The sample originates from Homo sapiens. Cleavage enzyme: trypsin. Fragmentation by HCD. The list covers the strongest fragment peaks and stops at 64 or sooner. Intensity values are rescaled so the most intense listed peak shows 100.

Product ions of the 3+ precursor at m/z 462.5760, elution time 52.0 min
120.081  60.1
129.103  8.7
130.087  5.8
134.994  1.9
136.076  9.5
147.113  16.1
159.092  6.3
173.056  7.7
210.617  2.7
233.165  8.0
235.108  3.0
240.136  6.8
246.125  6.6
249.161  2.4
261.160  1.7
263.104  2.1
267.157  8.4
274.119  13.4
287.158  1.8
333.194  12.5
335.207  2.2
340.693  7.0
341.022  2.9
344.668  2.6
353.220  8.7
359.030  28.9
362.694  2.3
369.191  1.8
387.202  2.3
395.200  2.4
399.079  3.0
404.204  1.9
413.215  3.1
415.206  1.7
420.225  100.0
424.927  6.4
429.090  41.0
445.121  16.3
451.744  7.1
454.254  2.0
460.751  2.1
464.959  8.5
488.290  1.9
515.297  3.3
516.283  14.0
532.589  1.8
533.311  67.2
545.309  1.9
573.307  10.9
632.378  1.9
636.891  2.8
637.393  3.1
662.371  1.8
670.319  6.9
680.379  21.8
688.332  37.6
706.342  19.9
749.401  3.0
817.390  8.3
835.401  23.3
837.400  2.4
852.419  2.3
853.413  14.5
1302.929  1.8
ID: EKLYGDFLSWK (99%)
Modified residues: none
Molecular formula: C67H96N14O18
Calculated monoisotopic mass: 1384.7027 Da
Precursor mass error: +2.5 ppm
Share of listed intensity explained: 75%
Bond coverage: 5 of 10
Protein match: Trafficking protein particle complex subunit 9 (TRAPPC9, Q96Q05)
Location: 760-770
Taxon: Homo sapiens
Residues whose order the peaks leave open: E1-D6
Assignments: 147.113 y1+, 333.194 y2+, 420.225 y3+, 210.617 y3++, 533.311 y4+, 267.157 y4++, 680.379 y5+, 340.693 y5++, 706.342 b6+, 853.413 b7+, 129.103 y1-H2O+, 130.087 y1-NH3+, 515.297 y4-H2O+, 662.371 y5-H2O+, 240.136 b2-H2O+, 353.220 b3-H2O+, 516.283 b4-H2O+, 573.307 b5-H2O+, 287.158 b5-H2O++, 688.332 b6-H2O+, 344.668 b6-H2O++, 835.401 b7-H2O+, 173.056 int(GD), 233.165 int(FL-CO), 235.108 int(DF-CO), 246.125 int(SW-CO), 261.160 int(FL), 263.104 int(DF), 274.119 int(SW), 369.191 int(LSW-H2O), 387.202 int(LSW), 120.081 immonium F, 136.076 immonium Y, 159.092 immonium W